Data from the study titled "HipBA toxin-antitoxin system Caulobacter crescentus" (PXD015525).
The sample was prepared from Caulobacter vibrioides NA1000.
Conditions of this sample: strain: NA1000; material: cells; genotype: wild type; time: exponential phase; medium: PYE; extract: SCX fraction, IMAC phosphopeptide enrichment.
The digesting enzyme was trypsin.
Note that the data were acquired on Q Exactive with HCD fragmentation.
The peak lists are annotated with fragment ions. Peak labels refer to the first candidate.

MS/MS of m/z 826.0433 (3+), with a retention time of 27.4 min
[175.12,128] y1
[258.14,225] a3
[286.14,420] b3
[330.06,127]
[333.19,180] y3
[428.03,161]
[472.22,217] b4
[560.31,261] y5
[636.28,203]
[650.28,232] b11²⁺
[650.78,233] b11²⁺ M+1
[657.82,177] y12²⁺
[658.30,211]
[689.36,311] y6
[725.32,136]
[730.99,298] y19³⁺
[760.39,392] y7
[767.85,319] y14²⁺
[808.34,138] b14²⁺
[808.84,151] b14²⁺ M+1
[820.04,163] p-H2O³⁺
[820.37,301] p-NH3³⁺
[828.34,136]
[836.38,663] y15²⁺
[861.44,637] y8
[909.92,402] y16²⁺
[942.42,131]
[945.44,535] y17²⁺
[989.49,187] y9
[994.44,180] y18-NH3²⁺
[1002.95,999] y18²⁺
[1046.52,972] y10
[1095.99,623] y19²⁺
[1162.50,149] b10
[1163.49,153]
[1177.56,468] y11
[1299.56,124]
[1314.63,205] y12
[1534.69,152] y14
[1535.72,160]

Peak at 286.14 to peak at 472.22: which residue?
The spacing comes out at 186.08. That corresponds to tryptophan (W), residue mass 186.08.

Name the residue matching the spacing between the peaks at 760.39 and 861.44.
Difference 101.05, in line with threonine (T) (residue mass 101.05).

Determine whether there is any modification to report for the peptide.
No, none.

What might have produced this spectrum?
DGLWDAFHGYHMGQTAENIASR
Conf.: 0.99